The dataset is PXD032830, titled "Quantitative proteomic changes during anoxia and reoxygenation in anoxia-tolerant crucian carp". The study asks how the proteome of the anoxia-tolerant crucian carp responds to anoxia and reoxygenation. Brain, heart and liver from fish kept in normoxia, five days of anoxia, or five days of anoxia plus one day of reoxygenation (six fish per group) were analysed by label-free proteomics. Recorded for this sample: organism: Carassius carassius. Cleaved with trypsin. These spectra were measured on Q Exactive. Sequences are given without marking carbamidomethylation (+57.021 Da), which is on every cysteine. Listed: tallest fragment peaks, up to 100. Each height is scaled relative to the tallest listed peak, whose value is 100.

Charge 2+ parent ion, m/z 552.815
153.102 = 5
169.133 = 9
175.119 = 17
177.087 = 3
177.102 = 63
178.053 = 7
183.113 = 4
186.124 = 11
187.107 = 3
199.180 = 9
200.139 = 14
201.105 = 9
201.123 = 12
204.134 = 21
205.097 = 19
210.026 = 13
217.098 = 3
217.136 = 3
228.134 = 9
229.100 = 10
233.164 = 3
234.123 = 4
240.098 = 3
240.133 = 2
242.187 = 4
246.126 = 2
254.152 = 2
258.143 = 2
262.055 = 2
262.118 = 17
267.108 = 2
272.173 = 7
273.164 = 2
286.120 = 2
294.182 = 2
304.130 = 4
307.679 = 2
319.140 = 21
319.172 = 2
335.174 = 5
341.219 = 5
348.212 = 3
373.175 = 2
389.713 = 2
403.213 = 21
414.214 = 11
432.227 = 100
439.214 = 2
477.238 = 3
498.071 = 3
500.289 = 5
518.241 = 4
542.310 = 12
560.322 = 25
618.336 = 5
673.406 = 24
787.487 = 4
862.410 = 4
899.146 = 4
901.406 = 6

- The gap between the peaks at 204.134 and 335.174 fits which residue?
  The difference is 131.040, which corresponds to methionine (M), residue mass 131.040.

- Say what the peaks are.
  204.134 is y2; 335.174 is y3; 560.322 is y5; 205.097 is b2; 319.140 is b3; 432.227 is b4; 673.406 is b6; 186.124 is y2-H2O; 187.107 is y2-NH3; 414.214 is b4-H2O; 177.102 is a2; 200.139 is int. NL-CO; 201.105 is int. PM-CO; 228.134 is int. NL; 229.100 is int. PM; 234.123 is int. FN-CO; 242.187 is int. LK; 262.118 is int. FN; 286.120 is int. PMG; 341.219 is int. NLL

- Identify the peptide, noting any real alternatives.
  GFNLLKPMGK - almost certain

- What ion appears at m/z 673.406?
  The identity of the m/z 673.406 peak is b6: the first 6 residues (GFNLLK), charge 1+.

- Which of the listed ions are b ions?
  b2, b3, b4 and b6.

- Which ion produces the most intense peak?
  That's b4 at m/z 432.227, in other words the first 4 residues (GFNL), charge 1+.

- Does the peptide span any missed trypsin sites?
  Count: 0.